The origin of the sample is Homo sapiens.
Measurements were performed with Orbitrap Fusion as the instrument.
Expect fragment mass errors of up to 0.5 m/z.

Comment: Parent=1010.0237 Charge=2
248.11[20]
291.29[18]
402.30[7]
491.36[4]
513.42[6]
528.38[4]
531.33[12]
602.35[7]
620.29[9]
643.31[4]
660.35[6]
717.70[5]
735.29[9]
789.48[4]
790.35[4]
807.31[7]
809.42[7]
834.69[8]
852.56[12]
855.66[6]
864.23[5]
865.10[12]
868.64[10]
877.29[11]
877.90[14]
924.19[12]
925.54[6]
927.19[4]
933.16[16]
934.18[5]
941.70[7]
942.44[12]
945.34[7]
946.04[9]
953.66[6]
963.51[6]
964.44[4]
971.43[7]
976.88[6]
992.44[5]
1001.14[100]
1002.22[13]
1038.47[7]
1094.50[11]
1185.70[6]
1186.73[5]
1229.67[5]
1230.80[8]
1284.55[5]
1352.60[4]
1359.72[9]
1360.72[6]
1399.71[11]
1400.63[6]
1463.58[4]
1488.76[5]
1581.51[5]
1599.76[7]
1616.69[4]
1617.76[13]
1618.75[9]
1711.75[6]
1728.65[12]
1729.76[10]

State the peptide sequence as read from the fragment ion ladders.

For the precursor at m/z 1010.0237 in charge state 2+, the neutral mass is 2018.033 Da.

y series, read from the C-terminus, starting from water plus a proton (19.018):
y(n) 291.29: +272.27 = a gap that this step does not resolve
y(n) 491.36: +200.07 = maybe A + E, or L/I + S, or T + V; order not shown
y(n) 620.29: +128.93 = E
y(n) 735.29: +115.00 = D
y(n) 834.69: +99.40 = V
y(n) 963.51: +128.82 = E
y(n) 1094.50: +130.99 = M
y(n) 1230.80: +136.30 = a gap that this step does not resolve
y(n) 1359.72: +128.92 = E
y(n) 1488.76: +129.04 = E
y(n) 1617.76: +129.00 = E
Gap between the last y ion and the whole peptide (MH+): 401.28 = a gap that this step does not resolve

b series (read from the N-terminus; start 1.007, a proton):
b(n) 531.33: +530.32 = a gap that this step does not resolve
b(n) 660.35: +129.02 = E
b(n) 789.48: +129.13 = E
b(n) 925.54: +136.06 = a gap that this step does not resolve
b(n) 1185.70: +260.16 = maybe E + M, or F + L/I, or L/I + M(+15.99), or P + Y; order not shown
b(n) 1284.55: +98.85 = V
b(n) 1399.71: +115.16 = D
b(n) 1728.65: +328.94 = a gap that this step does not resolve
Gap from the last b ion to MH+ - H2O: 272.38 = a gap that this step does not resolve

From these steps alone: (401.28 Da)EEE(136.06 Da)MEVDE(200.07 Da)(272.27 Da).

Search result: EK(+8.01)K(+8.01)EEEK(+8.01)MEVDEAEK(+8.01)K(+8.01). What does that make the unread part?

401.28: EK(+8.01)K(+8.01), 401.261 by calculation
136.06: K(+8.01), 136.109 by calculation
200.07: AE, 200.080 by calculation
272.27: K(+8.01)K(+8.01), 272.218 by calculation
The peptide's calculated mass is 2018.027 Da.

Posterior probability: 0.99
What each peak is: b2-H2O = 248.11, y2 = 291.29, y4 = 491.36, b4-H2O = 513.42, b4 = 531.33, y5-H2O = 602.35, y5 = 620.29, b5-NH3 = 643.31, b5 = 660.35, y6 = 735.29, b6 = 789.48, y13^2 = 809.42, y7 = 834.69, b14^2 = 865.10, y14-H2O^2 = 868.64, y14^2 = 877.90, b15-H2O^2 = 924.19, b7 = 925.54, b15^2 = 933.16, y8 = 963.51, y8 iso1 = 964.44, precursor-H2O^2 = 1001.14, b8-H2O = 1038.47, y9 = 1094.50, b9 = 1185.70, b9 iso1 = 1186.73, y10 = 1230.80, b10 = 1284.55, y11 = 1359.72, y11 iso1 = 1360.72, b11 = 1399.71, b11 iso1 = 1400.63, y12 = 1488.76, y13 = 1617.76, y13 iso1 = 1618.75, b14-NH3 = 1711.75, b14 = 1728.65, b14 iso1 = 1729.76